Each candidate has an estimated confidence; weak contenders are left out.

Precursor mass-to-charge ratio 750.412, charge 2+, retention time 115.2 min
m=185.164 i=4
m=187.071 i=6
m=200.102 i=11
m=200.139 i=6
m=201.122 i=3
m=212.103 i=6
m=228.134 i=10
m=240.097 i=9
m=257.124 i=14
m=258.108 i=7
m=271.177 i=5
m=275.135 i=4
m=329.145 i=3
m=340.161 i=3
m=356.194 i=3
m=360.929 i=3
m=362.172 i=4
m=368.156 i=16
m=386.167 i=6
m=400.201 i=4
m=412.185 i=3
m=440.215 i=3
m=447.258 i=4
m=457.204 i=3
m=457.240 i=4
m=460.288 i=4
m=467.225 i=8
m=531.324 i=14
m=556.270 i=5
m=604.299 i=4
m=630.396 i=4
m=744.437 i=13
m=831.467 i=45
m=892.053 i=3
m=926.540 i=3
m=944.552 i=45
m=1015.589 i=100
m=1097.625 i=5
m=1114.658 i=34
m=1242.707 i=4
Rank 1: EGAQVALSNVATAIR
Conf.: 99%
Alternatives: none
Mods: none
Elemental formula: C63H110N20O22
Calculated mass: 1498.8104 Da
Organism: Chlorobaculum tepidum
Observed mass: 1498.809 Da
Order taken from the database: E1-G2, T12-R15
Explained peaks:
  187.07 b2
  200.10 AQ internal
  200.14 QV-CO internal
  201.12 LS internal
  228.13 QV internal
  240.10 b3-H2O
  257.12 GAQ internal
  258.11 b3
  271.18 y2-NH3
  356.19 GAQV internal
  368.16 b4-H2O
  386.17 b4
  460.29 y4
  467.23 b5-H2O
  531.32 y5
  556.27 b6
  630.40 y6
  744.44 y7
  831.47 y8
  926.54 y9-H2O
  944.55 y9
  1015.59 y10
  1097.63 y11-NH3
  1114.66 y11
  1242.71 y12

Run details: The sample was prepared from Chlorobaculum tepidum TLS. The sample: material: whole cell lysate; time: 40 hours post incubation. Digestion was done with trypsin. The technique used to fragment the peptides was HCD.